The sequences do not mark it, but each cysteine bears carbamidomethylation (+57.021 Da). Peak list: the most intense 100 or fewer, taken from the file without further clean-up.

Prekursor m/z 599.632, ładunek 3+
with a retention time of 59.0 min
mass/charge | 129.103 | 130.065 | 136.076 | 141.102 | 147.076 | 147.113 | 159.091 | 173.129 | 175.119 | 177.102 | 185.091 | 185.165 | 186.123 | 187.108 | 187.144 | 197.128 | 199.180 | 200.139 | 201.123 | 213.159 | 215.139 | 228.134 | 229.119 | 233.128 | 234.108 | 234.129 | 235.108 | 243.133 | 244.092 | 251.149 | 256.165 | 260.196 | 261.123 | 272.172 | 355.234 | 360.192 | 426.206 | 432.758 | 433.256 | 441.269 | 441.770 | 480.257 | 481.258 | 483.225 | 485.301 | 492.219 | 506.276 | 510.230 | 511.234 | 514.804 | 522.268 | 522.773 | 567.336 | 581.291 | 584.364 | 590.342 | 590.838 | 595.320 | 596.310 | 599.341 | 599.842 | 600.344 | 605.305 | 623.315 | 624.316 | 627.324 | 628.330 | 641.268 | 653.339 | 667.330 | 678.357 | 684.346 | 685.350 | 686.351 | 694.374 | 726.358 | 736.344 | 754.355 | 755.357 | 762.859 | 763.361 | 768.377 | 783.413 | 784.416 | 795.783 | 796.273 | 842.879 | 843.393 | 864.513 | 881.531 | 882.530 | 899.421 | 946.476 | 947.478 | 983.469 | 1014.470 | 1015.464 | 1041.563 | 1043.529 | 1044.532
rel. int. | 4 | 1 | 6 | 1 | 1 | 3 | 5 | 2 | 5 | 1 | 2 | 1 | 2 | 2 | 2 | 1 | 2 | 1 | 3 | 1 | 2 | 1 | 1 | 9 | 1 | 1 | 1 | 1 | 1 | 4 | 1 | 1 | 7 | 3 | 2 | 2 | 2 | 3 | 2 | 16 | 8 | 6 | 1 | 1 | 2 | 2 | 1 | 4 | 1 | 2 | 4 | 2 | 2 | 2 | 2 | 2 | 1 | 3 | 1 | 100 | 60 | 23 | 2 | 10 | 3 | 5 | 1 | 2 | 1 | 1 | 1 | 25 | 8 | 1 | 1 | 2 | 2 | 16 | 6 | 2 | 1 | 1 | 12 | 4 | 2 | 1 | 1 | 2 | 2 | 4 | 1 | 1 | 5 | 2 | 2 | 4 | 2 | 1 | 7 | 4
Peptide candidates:
1) LHSGDLMPYVGFGTFR (near certain)
Elemental formula: C83H121N21O22S
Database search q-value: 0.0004
Organism: Psylliodes chrysocephalus
Measured neutral mass: 1795.874 Da
Residues the ladder does not order: L1-H2, S3-D5, G13-F15
Ions assigned:
m/z 136.08: immonium Y
m/z 175.12: y_1
m/z 201.12: int. DL-CO
m/z 229.12: int. DL
m/z 233.13: int. PY-CO
m/z 234.13: int. PY-CO M+1
m/z 251.15: b_2
m/z 261.12: int. PY
m/z 360.19: int. PYV
m/z 426.21: b_8++
m/z 480.26: y_4
m/z 481.26: y_4 M+1
m/z 492.22: b_5-H2O
m/z 510.23: b_5
m/z 511.23: b_5 M+1
m/z 522.27: y_9++
m/z 522.77: y_9++ M+1
m/z 595.32: a_6
m/z 605.31: b_6-H2O
m/z 623.32: b_6
m/z 624.32: b_6 M+1
m/z 627.32: y_5
m/z 628.33: y_5 M+1
m/z 684.35: y_6
m/z 685.35: y_6 M+1
m/z 686.35: y_6 M+2
m/z 726.36: a_7
m/z 736.34: b_7-H2O
m/z 754.36: b_7
m/z 755.36: b_7 M+1
m/z 783.41: y_7
m/z 784.42: y_7 M+1
m/z 946.48: y_8
m/z 947.48: y_8 M+1
m/z 1014.47: b_9
m/z 1043.53: y_9
m/z 1044.53: y_9 M+1

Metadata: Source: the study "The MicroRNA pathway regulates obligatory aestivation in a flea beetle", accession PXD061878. Sample: Psylliodes chrysocephalus. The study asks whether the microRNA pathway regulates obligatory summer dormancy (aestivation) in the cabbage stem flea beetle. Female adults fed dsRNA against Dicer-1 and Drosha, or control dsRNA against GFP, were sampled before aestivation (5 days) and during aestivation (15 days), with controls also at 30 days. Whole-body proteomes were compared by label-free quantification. The digesting enzyme was trypsin. The peptide ions were fragmented by HCD; the mass spectrometer was Q Exactive.